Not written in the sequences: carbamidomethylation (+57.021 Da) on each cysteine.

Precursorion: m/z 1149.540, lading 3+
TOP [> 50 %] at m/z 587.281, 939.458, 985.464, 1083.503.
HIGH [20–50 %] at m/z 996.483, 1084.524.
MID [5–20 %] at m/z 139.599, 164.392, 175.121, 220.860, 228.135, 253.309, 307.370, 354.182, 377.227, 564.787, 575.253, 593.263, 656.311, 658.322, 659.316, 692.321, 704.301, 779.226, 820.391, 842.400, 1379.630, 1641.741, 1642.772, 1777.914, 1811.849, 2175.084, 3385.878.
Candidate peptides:
  KNQDEINKNVM[Oxidation]SAFGLTDDQVSGPPSAPAEDR (confidence 0.90)
Mods: oxidation on M11
Chemical formula: C143H228N42O55S
Theoretical neutral mass: 3445.6056 Da
Matched intensity: 54%
Backbone bonds with an ion: 10 of 31
Residues whose order the peaks leave open: K1-N7, K8-N9, V10-F14, G15-L16, T17-V21, P24-S26, P28-D31
Fragment annotation:
587.281: y5
1083.503: y11
939.458: y9
996.483: y10
1084.524: b9
1641.741: y16
1811.849: y18
658.322: y6
842.400: b7
354.182: b3-NH3
228.135: int(IN)
175.121: y1

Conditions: Species of origin: Homo sapiens. Frag. method: HCD.